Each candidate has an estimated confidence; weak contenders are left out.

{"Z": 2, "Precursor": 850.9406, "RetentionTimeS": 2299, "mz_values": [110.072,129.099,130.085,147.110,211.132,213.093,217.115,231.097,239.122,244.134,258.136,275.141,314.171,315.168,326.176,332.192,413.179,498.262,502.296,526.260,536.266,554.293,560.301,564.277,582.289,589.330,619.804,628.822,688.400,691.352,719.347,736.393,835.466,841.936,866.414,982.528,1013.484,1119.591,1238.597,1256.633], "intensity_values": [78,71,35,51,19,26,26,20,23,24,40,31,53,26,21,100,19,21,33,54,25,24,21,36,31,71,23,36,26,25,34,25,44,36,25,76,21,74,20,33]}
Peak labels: y3+ at 332.192 | y5+ at 502.296 | y6+ at 589.330 | y7+ at 688.400 | y8+ at 835.466 | y9+ at 982.528 | y10+ at 1119.591 | y10++ at 560.301 | y11++ at 628.822 | b2+ at 231.097 | b5+ at 582.289 | b6+ at 719.347 | b7+ at 866.414 | b8+ at 1013.484 | y1-NH3+ at 130.085 | y3-NH3+ at 315.168 | b5-H2O+ at 564.277 | b11-H2O+ at 1238.597 | b11-H2O++ at 619.804 | a5+ at 554.293 | a6+ at 691.352 | parent-H2O++ at 841.936 | imm H at 110.072
Putative IDs:
1. ETITHHFFVSGIGQK [0.99]
PTMs: none; Molecular formula: C78H117N21O22; Monoisotopic mass: 1699.8682 Da; Neutral mass: 1699.867 Da; Order not fixed by the main ion series: E1-T2, I3-T4, G11-I12, G13-K15

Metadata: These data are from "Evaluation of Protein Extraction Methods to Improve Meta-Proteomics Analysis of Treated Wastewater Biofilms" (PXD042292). The digest was prepared with trypsin. These spectra were measured on Q Exactive HF.